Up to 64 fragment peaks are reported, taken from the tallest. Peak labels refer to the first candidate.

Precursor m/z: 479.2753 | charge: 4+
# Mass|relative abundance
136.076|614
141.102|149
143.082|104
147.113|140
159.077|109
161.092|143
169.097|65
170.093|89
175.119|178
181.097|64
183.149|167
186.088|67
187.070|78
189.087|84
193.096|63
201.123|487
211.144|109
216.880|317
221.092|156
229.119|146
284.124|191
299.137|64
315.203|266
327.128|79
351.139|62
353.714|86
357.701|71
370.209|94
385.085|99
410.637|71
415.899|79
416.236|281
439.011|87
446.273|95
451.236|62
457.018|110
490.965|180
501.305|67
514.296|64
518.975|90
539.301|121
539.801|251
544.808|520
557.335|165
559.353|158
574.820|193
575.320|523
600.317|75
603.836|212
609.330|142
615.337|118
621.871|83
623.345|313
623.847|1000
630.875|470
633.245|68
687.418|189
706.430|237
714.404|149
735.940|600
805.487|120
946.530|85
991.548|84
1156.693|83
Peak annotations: y1 147.113, a2 201.123, b2 229.119, y3 315.203, y14+++ 490.965, y6 514.296, y11++ 557.335, y12-H2O++ 621.871, y12++ 630.875, y13++ 687.418, y14++ 735.940
Ranking:
1. VEGGTPLFTLRKTGAAPAK, 99%
Elemental formula: C86H144N24O25
Calculated monoisotopic mass: 1913.0734 Da
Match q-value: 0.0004
Taxon: Mus musculus
Precursor neutral mass: 1913.072 Da

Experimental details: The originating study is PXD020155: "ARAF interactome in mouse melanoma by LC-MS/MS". Species of origin: Mus musculus. Sample conditions: strain: NRAS-mutated mouse melanoma cells; material: cultured melanoma cells; medium: HAM F-12 with 10% fetal bovine serum; extract: anti-ARAF immunoprecipitation, on-bead tryptic digest. Protein digestion was performed with trypsin. Data were collected with HCD fragmentation on Q Exactive HF-X.